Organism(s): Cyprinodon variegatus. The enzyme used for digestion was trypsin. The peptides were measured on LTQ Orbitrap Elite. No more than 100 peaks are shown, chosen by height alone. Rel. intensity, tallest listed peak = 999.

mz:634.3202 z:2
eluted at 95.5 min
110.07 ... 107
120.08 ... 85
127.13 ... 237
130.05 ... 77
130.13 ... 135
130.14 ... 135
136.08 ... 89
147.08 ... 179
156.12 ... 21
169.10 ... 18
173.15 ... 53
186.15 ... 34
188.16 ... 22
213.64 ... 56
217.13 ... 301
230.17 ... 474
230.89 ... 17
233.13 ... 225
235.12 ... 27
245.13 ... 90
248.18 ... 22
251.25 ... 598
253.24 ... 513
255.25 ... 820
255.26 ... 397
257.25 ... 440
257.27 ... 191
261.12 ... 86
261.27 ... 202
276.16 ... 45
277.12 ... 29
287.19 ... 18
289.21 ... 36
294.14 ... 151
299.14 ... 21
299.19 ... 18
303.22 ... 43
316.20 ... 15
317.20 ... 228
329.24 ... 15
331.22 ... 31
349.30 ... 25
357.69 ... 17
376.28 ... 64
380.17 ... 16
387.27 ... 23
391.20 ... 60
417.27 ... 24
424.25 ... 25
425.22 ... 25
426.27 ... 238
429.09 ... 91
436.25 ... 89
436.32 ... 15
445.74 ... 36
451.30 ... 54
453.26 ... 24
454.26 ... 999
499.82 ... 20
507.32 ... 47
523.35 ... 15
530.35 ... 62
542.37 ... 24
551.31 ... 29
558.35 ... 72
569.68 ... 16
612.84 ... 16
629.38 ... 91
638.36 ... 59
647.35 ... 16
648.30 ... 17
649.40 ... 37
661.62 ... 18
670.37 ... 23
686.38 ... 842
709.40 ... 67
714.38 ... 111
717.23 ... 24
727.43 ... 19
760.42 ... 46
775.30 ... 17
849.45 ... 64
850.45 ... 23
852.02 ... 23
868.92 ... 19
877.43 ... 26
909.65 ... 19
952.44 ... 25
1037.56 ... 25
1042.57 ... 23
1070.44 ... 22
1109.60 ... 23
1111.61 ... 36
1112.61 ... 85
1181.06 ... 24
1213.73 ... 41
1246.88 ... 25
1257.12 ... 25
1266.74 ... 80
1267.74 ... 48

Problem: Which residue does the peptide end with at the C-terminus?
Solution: Glutamine (Q)

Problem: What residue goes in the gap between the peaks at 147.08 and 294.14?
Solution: The gap is 147.06, which matches phenylalanine (F), residue mass 147.07.

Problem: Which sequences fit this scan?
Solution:
1. [TMT6plex]-SHPYYPFQ	99%

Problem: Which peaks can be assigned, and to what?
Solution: y1 147.08; y2 294.14; y3 391.20; b1 317.20; b2 454.26; b3 551.31; b4 714.38; b4++ 357.69; b5 877.43; y2-NH3 277.12; b2-H2O 436.25; a1 289.21; a2 426.27; a4 686.38; a5 849.45; immonium H 110.07; immonium F 120.08; immonium Y 136.08; intact tag 230.17; tag reporter 127.13; tag reporter 130.13; tag reporter 130.14; a5 M+1 850.45

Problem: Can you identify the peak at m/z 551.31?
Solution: m/z 551.31: b3, the first 3 residues (SHP), charge 1+.

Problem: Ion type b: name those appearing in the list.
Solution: b1, b2, b3, b4 and b5.

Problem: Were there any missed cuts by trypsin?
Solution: None were missed.

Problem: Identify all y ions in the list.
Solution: y1, y2 and y3.